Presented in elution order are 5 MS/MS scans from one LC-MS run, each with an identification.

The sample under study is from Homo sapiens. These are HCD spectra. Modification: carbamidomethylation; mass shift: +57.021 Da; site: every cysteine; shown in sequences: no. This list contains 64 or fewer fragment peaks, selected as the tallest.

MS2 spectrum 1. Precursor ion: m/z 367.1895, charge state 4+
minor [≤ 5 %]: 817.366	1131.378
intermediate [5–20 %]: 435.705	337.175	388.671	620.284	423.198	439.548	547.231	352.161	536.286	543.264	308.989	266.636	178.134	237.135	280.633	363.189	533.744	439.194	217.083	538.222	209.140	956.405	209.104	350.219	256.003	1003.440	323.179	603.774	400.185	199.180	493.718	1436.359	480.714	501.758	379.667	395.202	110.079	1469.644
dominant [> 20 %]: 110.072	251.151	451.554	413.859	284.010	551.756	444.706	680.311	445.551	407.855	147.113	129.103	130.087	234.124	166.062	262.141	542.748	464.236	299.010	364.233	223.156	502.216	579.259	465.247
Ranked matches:
1. LLHVDAHTDTTDK (almost certain, 99%)
Modifications: none
Precursor mass error: +5.5 ppm
Matched intensity: 66%
Bonds covered: 12 of 12
Protein's organism: Homo sapiens
Matched peaks: H immonium 110.072 | y_1-H2O 129.103 | y_1-NH3 130.087 | y_1 147.113 | a_2 199.180 | AH internal 209.104 | HV-CO internal 209.140 | TD internal 217.083 | LH-CO internal 223.156 | HV internal 237.135 | LH internal 251.151 | y_2 262.141 | LHV internal 350.219 | HVD internal 352.161 | y_3 363.189 | b_3 364.233 | y_7-H2O 2+ 400.185 | y_11 3+ 413.859 | HVDA internal 423.198 | y_8-H2O 2+ 435.705 | y_8 2+ 444.706 | y_12 3+ 451.554 | y_4 464.236 | LHVD internal 465.247 | b_9 2+ 501.758 | y_9 2+ 502.216 | y_10-H2O 2+ 542.748 | y_10 2+ 551.756 | y_5 579.259 | y_11 2+ 620.284 | y_6 680.311 | y_7 817.366 | y_9 1003.440

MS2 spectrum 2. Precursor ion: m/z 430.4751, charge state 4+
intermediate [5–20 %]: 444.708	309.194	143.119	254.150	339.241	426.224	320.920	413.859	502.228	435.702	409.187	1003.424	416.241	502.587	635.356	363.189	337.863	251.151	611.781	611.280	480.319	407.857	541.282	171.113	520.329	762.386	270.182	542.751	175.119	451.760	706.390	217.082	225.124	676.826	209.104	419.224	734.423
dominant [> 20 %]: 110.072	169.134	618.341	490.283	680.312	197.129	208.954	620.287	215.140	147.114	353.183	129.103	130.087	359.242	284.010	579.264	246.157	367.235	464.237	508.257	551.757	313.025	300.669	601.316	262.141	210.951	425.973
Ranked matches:
1. PVGLLHVDAHTDTTDK (almost certain, 99%)
Modifications: none
Precursor mass error: +4.5 ppm
Matched intensity: 62%
Bonds covered: 14 of 15
Protein's organism: Homo sapiens
Matched peaks: H immonium 110.072 | y_1-H2O 129.103 | y_1-NH3 130.087 | GL-CO internal 143.119 | y_1 147.114 | a_2 169.134 | GL internal 171.113 | b_2 197.129 | AH internal 209.104 | TD internal 217.082 | LH internal 251.151 | b_3 254.150 | y_2 262.141 | VGL internal 270.182 | b_6 2+ 309.194 | a_4 339.241 | y_3 363.189 | b_4 367.235 | y_7 2+ 409.187 | y_11 3+ 413.859 | b_8 2+ 416.241 | b_12 3+ 419.224 | precursor-H2O 4+ 425.973 | precursor-H2O 4+ isotope 426.224 | y_8-H2O 2+ 435.702 | y_8 2+ 444.708 | b_9 2+ 451.760 | y_4 464.237 | b_5 480.319 | y_14 3+ 508.257 | y_15 3+ 541.282 | y_10-H2O 2+ 542.751 | y_10 2+ 551.757 | y_5 579.264 | y_11-H2O 2+ 611.280 | y_11-H2O 2+ isotope 611.781 | y_11 2+ 620.287 | y_12 2+ 676.826 | y_6 680.312

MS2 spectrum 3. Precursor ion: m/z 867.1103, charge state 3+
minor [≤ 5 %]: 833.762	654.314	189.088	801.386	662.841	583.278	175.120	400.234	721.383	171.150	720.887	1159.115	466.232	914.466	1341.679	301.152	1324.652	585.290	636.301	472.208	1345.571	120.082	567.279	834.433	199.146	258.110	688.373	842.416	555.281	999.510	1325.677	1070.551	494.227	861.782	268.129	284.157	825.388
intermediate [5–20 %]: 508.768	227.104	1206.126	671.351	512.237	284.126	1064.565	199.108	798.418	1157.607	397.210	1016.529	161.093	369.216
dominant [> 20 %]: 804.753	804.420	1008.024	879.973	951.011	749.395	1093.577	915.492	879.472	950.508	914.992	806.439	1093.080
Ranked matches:
1. TSPEGLDAAFIGVPLDTGTSNRPGAR (almost certain, 99%)
Modifications: none
Precursor mass error: +2.0 ppm
Matched intensity: 88%
Bonds covered: 14 of 25
Protein's organism: Homo sapiens
Matched peaks: F immonium 120.082 | a_2 161.093 | y_1 175.120 | b_2 189.088 | PE-CO internal 199.108 | PE internal 227.104 | DAA internal 258.110 | b_3-H2O 268.129 | PEG internal 284.126 | PEGL internal 397.210 | y_4 400.234 | b_5 472.208 | y_10 2+ 508.768 | PEGLD internal 512.237 | b_6-H2O 567.279 | PEGLDA internal 583.278 | b_6 585.290 | y_13-NH3 2+ 662.841 | y_13 2+ 671.351 | y_14 2+ 720.887 | y_14 2+ isotope 721.383 | y_15 2+ 749.395 | y_24 3+ 804.420 | y_24 3+ isotope 804.753 | y_17 2+ 879.472 | y_17 2+ isotope 879.973 | y_18 2+ 914.992 | y_18 2+ isotope 915.492 | y_19 2+ 950.508 | y_19 2+ isotope 951.011 | y_10-NH3 999.510 | y_20 2+ 1008.024 | y_10 1016.529 | y_21 2+ 1064.565 | y_22 2+ 1093.080 | y_22 2+ isotope 1093.577 | y_23 2+ 1157.607 | y_24 2+ 1206.126

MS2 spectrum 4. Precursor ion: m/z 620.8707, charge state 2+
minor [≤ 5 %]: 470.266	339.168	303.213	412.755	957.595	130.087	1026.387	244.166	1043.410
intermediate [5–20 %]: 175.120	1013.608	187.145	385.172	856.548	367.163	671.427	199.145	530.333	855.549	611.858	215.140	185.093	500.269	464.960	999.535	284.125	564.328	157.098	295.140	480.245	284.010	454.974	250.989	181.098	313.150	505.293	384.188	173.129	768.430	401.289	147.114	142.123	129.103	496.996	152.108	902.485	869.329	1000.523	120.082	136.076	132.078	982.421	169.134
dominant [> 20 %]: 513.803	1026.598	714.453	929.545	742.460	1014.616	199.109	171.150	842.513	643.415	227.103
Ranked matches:
1. LTPSQALEIIR (almost certain, 99%)
Modifications: none
Precursor mass error: +6.6 ppm
Matched intensity: 52%
Bonds covered: 9 of 10
Protein's organism: Homo sapiens
Matched peaks: PS-CO internal 157.098 | y_1 175.120 | TP-H2O internal 181.098 | PS internal 185.093 | a_2 187.145 | TP internal 199.109 | b_2 215.140 | PSQ-H2O internal 295.140 | PSQ internal 313.150 | PSQA internal 384.188 | y_3 401.289 | y_7-H2O 2+ 412.755 | y_9-NH3 2+ 505.293 | y_9 2+ 513.803 | y_4 530.333 | y_10 2+ 564.328 | precursor-H2O 2+ 611.858 | y_5 643.415 | y_6 714.453 | y_7 842.513 | y_8 929.545 | y_9 1026.598

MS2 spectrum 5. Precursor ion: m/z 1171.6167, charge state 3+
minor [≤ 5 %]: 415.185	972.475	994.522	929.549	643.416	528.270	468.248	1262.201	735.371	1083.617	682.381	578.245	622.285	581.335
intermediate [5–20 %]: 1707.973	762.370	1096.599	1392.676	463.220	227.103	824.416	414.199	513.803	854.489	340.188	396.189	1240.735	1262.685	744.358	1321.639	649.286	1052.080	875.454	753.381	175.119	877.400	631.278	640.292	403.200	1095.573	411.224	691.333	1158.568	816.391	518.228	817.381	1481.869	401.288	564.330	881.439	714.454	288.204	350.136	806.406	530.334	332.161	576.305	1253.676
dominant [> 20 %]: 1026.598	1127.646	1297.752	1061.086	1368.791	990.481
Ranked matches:
1. ISFDIDALDPAYAPGTGTPEIAGLTPSQALEIIR (almost certain, 99%)
Modifications: none
Precursor mass error: +5.6 ppm
Matched intensity: 80%
Bonds covered: 23 of 33
Protein's organism: Homo sapiens
Matched peaks: y_1 175.119 | PE internal 227.103 | y_2 288.204 | PAY internal 332.161 | PEI internal 340.188 | SFD internal 350.136 | y_3 401.288 | PAYA internal 403.200 | PEIA internal 411.224 | TPSQ internal 414.199 | DIDA internal 415.185 | b_4 463.220 | PEIAG internal 468.248 | y_9 2+ 513.803 | y_4 530.334 | y_10 2+ 564.330 | b_5 576.305 | PEIAGL internal 581.335 | y_5 643.416 | b_6 691.333 | y_6 714.454 | b_7-H2O 744.358 | b_7 762.370 | y_16 2+ 854.489 | b_8 875.454 | y_8 929.549 | b_9-H2O 972.475 | b_9 990.481 | y_9 1026.598 | y_21-H2O 2+ 1052.080 | y_21 2+ 1061.086 | y_22 2+ 1096.599 | y_10 1127.646 | b_11 1158.568 | y_11 1240.735 | y_25-NH3 2+ 1253.676 | y_12 1297.752 | b_12 1321.639 | y_13 1368.791 | b_13 1392.676 | y_14 1481.869 | y_16 1707.973